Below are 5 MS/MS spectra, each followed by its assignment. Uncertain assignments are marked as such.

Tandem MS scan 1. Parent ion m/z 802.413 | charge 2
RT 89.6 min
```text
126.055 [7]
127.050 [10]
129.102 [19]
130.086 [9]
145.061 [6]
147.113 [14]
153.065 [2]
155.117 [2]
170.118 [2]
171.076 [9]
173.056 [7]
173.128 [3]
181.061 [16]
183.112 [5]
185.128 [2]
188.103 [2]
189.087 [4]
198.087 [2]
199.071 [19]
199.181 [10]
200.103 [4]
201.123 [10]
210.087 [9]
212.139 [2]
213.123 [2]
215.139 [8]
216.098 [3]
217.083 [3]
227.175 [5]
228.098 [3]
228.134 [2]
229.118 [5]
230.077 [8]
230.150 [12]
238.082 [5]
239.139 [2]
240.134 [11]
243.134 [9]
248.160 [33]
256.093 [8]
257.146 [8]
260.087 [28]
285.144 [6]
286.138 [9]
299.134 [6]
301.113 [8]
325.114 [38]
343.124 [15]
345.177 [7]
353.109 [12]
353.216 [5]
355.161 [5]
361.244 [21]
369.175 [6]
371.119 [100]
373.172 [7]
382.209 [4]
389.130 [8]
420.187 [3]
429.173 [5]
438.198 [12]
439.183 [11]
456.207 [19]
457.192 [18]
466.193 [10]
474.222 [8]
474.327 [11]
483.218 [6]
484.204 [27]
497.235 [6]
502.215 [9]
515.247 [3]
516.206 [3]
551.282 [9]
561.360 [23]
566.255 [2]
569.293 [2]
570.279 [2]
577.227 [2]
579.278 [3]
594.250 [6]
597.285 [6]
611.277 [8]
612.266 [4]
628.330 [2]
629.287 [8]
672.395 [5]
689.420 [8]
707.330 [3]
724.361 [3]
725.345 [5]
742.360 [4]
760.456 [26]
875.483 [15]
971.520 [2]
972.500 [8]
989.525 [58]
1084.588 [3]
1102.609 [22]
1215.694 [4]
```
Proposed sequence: ESGDLINDAQSLITK
Estimated probability: 99%
Residues whose order the peaks leave open: E1-S2, G3-D4
Assigned peaks: b_4-H2O at 371.119, y_9 at 989.525, y_2 at 248.160, SGD internal at 260.087, b_5-H2O at 484.204, y_7 at 760.456, y_5 at 561.360, y_10 at 1102.609, y_3 at 361.244, b_2-H2O at 199.071, y_1-H2O at 129.102, y_8 at 875.483, y_1 at 147.113, y_2-H2O at 230.150, y_4 at 474.327, SG-H2O internal at 127.050, LI-CO internal at 199.181, SL internal at 201.123, b_5 at 502.215, GDL internal at 286.138, y_1-NH3 at 130.086, b_4 at 389.130, IT internal at 215.139, a_5 at 474.222, b_3-H2O at 256.093, y_9-NH3 at 972.500, NDA internal at 301.113, ND internal at 230.077, y_6 at 689.420, GD internal at 173.056, SGDL internal at 373.172, b_6-H2O at 597.285, SG internal at 145.061, LI internal at 227.175, y_6-NH3 at 672.395, SL-H2O internal at 183.112, DL internal at 229.118, NDAQ internal at 429.173, AQ internal at 200.103, y_11 at 1215.694, a_2 at 189.087, b_2 at 217.083, QS internal at 216.098, SL-CO internal at 173.128, y_9-H2O at 971.520, QS-H2O internal at 198.087, IN internal at 228.134, QS-CO internal at 188.103

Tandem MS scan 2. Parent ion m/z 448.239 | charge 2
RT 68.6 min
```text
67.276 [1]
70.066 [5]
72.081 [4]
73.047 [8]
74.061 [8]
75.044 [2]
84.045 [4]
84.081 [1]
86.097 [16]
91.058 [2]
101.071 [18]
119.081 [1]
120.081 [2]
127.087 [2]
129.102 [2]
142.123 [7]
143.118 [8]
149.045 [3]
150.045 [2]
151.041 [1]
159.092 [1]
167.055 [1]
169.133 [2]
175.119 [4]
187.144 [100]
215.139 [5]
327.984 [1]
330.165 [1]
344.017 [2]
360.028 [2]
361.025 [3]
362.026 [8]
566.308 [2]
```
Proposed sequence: TIDMLFR
Estimated probability: 80%
Assigned peaks: a_2 at 187.144, imm. L/I at 86.097, a_1 at 74.061, b_2 at 215.139, y_1 at 175.119, imm. F at 120.081, y_4 at 566.308, b_3 at 330.165

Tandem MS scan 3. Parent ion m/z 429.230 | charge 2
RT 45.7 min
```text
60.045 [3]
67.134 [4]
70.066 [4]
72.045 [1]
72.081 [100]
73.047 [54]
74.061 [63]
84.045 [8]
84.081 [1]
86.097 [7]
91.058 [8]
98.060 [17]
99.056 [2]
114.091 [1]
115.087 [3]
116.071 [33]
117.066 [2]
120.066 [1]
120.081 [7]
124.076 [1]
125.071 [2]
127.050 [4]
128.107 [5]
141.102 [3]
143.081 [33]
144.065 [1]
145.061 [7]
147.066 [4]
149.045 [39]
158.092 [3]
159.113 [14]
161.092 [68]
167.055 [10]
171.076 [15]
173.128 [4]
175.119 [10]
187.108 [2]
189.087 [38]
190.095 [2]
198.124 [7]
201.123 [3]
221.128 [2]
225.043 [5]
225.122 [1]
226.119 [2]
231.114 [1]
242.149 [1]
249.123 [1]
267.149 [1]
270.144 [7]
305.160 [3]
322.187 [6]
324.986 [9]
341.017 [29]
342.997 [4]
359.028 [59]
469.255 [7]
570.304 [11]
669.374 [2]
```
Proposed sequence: TSVTFFR
Estimated probability: 99%
Residues whose order the peaks leave open: T1-S2
Assigned peaks: imm. V at 72.081, a_2 at 161.092, a_1 at 74.061, b_2 at 189.087, b_2-H2O at 171.076, SV-CO internal at 159.113, y_4 at 570.304, y_1 at 175.119, b_3-H2O at 270.144, y_3 at 469.255, imm. F at 120.081, y_2 at 322.187, VT-CO internal at 173.128, VT internal at 201.123, y_2-NH3 at 305.160, y_1-NH3 at 158.092, imm. S at 60.045, y_5 at 669.374, SV internal at 187.108, TF-CO internal at 221.128, TF internal at 249.123, TF-H2O internal at 231.114

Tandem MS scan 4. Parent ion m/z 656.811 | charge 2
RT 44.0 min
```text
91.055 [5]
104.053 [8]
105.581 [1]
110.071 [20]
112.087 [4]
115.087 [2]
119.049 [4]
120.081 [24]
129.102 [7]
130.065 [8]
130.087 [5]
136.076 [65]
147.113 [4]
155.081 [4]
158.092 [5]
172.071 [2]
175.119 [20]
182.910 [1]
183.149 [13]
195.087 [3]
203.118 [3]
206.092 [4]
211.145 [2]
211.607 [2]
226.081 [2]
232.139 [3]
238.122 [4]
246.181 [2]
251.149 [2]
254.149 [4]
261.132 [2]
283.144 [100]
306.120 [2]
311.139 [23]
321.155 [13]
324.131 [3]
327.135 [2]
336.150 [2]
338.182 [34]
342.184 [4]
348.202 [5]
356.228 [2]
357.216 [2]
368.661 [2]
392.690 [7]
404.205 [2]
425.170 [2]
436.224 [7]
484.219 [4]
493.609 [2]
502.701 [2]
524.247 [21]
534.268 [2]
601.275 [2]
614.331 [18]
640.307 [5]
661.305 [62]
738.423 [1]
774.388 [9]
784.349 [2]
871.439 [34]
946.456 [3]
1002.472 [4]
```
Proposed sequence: YFMPIHGEYR
Estimated probability: 99%
Residues whose order the peaks leave open: Y1-F2, G7-E8
Assigned peaks: a_2 at 283.144, imm. Y at 136.076, y_5 at 661.305, y_7 at 871.439, y_2 at 338.182, imm. F at 120.081, b_2 at 311.139, y_4 at 524.247, y_1 at 175.119, imm. H at 110.071, PI-CO internal at 183.149, y_2-NH3 at 321.155, y_6 at 774.388, imm. M at 104.053, y_7^2+ at 436.224, y_1-NH3 at 158.092, PIH internal at 348.202, y_8 at 1002.472, MPI internal at 342.184, imm. R-NH3 at 112.087, HGE internal at 324.131, HG internal at 195.087, PI internal at 211.145, IH internal at 251.149, HGE-H2O internal at 306.120, PIHGE internal at 534.268

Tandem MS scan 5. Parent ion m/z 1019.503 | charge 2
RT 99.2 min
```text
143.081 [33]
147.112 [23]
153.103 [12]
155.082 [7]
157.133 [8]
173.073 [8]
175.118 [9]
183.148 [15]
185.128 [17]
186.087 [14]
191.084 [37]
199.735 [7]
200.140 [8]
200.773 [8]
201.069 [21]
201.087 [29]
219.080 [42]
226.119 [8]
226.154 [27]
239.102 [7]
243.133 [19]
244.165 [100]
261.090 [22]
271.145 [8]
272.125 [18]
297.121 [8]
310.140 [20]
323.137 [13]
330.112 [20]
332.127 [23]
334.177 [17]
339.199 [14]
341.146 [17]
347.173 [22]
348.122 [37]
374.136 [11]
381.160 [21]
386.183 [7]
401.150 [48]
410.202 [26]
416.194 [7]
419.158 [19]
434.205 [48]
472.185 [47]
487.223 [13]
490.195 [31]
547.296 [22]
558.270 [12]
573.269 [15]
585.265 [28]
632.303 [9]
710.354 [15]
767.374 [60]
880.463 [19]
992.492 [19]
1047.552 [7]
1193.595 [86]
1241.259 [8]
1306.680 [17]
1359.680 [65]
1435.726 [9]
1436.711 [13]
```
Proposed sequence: SMEAAIEIGQQLGYISCPK
Estimated probability: 99%
Residues whose order the peaks leave open: S1-M2, G9-Q11, Y14-I15
Assigned peaks: y_2 at 244.165, y_11 at 1193.595, y_7 at 767.374, b_4-H2O at 401.150, y_4 at 434.205, b_5-H2O at 472.185, b_2 at 219.080, a_2 at 191.084, b_3 at 348.122, AA internal at 143.081, b_5 at 490.195, EA internal at 201.087, b_6-H2O at 585.265, y_2-H2O at 226.154, y_1 at 147.112, MEA internal at 332.127, y_3 at 347.173, ME internal at 261.090, b_2-H2O at 201.069, b_3-H2O at 330.112, y_8 at 880.463, b_4 at 419.158, IE internal at 243.133, EAA internal at 272.125, AI internal at 185.128, y_12 at 1306.680, LGY internal at 334.177, y_6 at 710.354, GQ internal at 186.087, y_13 at 1435.726, AI-CO internal at 157.133, y_4-H2O at 416.194

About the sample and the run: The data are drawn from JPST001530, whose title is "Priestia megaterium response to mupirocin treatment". Source species: Priestia megaterium NBRC 15308 = ATCC 14581. Conditions of this sample: strain: NBRC 15308 (ATCC 14581). Enzyme: trypsin. Spectrometer: Q Exactive.